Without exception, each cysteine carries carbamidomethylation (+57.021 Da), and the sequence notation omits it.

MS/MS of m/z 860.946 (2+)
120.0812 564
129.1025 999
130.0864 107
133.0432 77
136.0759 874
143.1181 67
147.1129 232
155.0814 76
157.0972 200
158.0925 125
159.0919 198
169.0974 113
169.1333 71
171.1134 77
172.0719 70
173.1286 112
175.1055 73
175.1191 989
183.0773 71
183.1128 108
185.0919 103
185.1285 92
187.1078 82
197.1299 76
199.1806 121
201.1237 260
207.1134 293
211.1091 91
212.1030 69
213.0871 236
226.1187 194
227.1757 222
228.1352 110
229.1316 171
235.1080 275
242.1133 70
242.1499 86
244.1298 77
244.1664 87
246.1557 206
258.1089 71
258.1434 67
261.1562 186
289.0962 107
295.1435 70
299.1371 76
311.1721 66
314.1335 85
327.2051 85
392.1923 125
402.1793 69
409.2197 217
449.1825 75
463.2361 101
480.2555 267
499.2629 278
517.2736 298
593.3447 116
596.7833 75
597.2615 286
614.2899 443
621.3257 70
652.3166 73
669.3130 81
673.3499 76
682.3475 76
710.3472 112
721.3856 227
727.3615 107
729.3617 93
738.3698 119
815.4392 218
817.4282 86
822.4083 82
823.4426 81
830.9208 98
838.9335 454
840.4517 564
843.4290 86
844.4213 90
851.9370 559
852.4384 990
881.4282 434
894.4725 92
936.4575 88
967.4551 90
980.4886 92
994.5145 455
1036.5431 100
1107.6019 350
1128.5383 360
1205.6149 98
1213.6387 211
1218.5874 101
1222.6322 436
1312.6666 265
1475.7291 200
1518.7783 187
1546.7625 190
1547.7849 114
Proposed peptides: {"(fo)-VTNRDIICQIAYAR": "75%"}
Precursor neutral mass: 1719.877 Da
Matched peaks:
  133.04 immonium C(cam)
  136.08 immonium Y
  158.09 y1-NH3
  175.12 y1
  185.13 int(IA)
  199.18 int(II-CO)
  201.12 a2
  207.11 int(AY-CO)
  211.11 b2-H2O
  227.18 int(II)
  229.13 y2-NH3
  235.11 int(AY)
  242.15 int(QI)
  246.16 y2
  289.10 int(CQ)
  392.19 y3-NH3
  402.18 int(ICQ)
  409.22 y3
  463.24 y4-NH3
  480.26 y4
  499.26 b4
  593.34 y5
  597.26 b5-NH3
  614.29 b5
  621.33 b10^2
  710.35 b6-NH3
  729.36 b12-H2O^2
  738.37 b12^2
  840.45 b7
  851.94 prec-H2O^2
  852.44 prec-NH3^2
  881.43 y7
  994.51 y8
  1107.60 y9
  1128.54 b9
  1222.63 y10
  1312.67 b11
  1475.73 b12
  1518.78 a13
  1546.76 b13

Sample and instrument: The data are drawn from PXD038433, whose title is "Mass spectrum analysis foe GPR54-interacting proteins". The analysed material came from Mus musculus. Conditions of this sample: strain: RAW264.7; material: macrophage cell line whole-cell lysate; time: 20 minutes; extract: anti-Gpr54 immunoprecipitation, on-bead tryptic digest. The peptides result from digestion with trypsin. The fragmentation method was HCD, and the measurements were made on Q Exactive.